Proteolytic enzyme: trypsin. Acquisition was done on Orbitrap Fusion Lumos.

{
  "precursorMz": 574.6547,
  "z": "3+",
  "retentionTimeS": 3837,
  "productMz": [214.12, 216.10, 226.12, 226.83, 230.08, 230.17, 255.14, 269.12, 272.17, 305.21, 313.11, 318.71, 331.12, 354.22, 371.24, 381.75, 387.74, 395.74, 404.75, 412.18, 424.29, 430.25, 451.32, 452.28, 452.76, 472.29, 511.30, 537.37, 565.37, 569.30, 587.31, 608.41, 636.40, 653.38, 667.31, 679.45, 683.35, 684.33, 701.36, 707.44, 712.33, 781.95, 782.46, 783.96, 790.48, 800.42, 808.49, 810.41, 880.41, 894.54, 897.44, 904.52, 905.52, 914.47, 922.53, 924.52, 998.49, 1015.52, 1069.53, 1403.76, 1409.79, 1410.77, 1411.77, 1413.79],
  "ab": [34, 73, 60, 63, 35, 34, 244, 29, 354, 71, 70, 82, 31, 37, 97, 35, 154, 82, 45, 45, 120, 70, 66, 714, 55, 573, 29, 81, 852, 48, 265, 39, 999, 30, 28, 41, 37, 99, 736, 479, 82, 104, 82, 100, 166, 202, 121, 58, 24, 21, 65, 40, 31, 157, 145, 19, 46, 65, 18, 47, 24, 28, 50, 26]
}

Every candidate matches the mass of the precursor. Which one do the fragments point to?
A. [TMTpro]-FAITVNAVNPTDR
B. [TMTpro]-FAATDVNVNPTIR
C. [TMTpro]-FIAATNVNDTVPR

C
Matches (b and y ions) = 3 for A, 1 for B and 14 for C.

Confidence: near certain
Fragment ions:
214.12  NV internal
216.10  TN internal
230.08  ND internal
255.14  y2-NH3
272.17  y2
305.21  cleaved tag
313.11  NDT-H2O internal
331.12  NDT internal
371.24  y3
424.29  a1
452.28  b1
472.29  y4
537.37  a2
565.37  b2
569.30  y5-H2O
587.31  y5
608.41  a3
636.40  b3
679.45  a4
683.35  y6-H2O
684.33  y6-NH3
701.36  y6
707.44  b4
790.48  b5-H2O
800.42  y7
808.49  b5
894.54  a6
897.44  y8-NH3
904.52  b6-H2O
914.47  y8
922.53  b6
998.49  y9-NH3
1015.52  y9
1069.53  y10-NH3